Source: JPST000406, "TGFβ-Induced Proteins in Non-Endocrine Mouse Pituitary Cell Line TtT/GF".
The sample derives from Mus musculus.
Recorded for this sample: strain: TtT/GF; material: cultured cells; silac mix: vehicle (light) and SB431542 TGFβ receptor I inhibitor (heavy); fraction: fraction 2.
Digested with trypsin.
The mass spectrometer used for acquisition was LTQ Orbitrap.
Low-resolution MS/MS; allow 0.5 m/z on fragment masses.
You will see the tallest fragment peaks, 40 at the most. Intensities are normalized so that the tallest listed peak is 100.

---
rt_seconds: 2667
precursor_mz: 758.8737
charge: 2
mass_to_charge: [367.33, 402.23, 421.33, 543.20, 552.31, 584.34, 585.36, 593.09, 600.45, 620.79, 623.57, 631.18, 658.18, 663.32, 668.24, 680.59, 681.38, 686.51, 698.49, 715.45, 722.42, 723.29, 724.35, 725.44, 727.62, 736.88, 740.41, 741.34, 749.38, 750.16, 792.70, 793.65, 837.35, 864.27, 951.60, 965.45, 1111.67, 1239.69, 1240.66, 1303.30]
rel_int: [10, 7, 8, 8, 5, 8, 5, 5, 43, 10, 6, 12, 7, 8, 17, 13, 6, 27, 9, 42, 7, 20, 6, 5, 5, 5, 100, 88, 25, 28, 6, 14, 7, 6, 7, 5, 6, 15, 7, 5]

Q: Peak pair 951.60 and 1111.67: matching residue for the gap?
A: Difference 160.07, in line with cysteine (C) with carbamidomethylation (residue mass 160.03).

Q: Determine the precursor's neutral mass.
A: 1515.733 Da, which is the difference m/z − 1.00728 multiplied by 2.

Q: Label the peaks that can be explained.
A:
y5	552.31
y11++	620.79
y6-NH3	663.32
y6	680.59
parent-H2O++	750.16
y7	793.65
b7	837.35
y9	951.60
b8	965.45
y10	1111.67

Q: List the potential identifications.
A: YLEC[Carbamidomethyl]SALQQDGVK[Label:13C(6)] [confident, 99%]

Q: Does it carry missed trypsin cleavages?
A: None.